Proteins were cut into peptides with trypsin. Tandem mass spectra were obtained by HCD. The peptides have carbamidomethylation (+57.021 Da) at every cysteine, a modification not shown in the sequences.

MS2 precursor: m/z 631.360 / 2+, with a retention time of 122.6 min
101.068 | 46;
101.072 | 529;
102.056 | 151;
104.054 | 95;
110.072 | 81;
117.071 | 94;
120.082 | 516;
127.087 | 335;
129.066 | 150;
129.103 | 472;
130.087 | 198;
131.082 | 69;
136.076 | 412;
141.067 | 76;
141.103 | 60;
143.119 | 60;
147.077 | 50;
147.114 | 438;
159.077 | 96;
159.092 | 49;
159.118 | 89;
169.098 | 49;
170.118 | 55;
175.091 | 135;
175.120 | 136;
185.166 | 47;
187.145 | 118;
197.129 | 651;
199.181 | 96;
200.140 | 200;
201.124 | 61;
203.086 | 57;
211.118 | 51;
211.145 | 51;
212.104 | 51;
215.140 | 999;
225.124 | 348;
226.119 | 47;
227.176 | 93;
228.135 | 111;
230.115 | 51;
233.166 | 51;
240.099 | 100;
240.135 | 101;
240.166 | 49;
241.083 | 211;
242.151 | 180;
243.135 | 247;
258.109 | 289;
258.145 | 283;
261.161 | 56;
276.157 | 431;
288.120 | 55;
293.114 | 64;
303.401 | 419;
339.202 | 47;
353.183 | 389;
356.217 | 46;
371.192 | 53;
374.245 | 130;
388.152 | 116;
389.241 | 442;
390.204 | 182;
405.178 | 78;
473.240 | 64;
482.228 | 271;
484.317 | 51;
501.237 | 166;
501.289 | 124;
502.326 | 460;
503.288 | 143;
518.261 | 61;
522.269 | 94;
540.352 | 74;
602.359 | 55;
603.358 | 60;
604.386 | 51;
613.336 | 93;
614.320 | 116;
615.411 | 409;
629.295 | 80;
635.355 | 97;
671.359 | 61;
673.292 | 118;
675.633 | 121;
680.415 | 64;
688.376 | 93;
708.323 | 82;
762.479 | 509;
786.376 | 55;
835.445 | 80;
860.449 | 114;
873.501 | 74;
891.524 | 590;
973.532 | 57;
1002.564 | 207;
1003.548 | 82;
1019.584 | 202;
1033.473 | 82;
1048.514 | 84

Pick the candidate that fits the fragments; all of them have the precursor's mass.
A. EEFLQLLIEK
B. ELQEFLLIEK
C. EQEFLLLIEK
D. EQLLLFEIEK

B

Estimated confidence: confident
What each peak is: Imm-Q at 101.072, a1 at 102.056, Imm-F at 120.082, y1-H2O at 129.103, y1-NH3 at 130.087, y1 at 147.114, int. LL-CO at 199.181, a2 at 215.140, b2-H2O at 225.124, int. LL at 227.176, int. QE-CO at 230.115, int. FL-CO at 233.166, int. QE-H2O at 240.099, int. LQ at 242.151, b2 at 243.135, int. QE at 258.109, y2-H2O at 258.145, int. FL at 261.161, y2 at 276.157, b3-H2O at 353.183, int. LIE at 356.217, b3 at 371.192, int. FLL at 374.245, y3 at 389.241, int. EFL at 390.204, int. QEF at 405.178, b4-H2O at 482.228, y4-H2O at 484.317, y8-H2O++ at 501.289, y4 at 502.326, int. EFLL at 503.288, int. LQEF at 518.261, y5 at 615.411, b5-H2O at 629.295, y6 at 762.479, y7 at 891.524, y8-NH3 at 1002.564, y8 at 1019.584